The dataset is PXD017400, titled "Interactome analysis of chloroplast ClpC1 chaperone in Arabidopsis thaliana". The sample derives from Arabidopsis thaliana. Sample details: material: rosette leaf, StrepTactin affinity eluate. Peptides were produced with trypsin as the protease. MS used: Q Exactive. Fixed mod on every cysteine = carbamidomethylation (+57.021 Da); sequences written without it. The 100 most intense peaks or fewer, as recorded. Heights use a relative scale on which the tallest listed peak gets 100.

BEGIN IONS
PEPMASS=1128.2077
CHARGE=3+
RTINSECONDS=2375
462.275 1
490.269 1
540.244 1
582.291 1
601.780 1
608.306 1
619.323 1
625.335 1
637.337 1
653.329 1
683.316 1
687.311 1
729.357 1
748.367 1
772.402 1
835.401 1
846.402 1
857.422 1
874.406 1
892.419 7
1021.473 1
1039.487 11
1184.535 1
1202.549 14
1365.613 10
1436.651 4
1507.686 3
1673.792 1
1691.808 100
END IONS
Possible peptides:
  SNFGLLYPYGHEELAICEDIDQVRGVMEK [60%]
Ion assignments:
b13: 1507.69
b15: 1691.81
b15++: 846.40
b15-H2O: 1673.79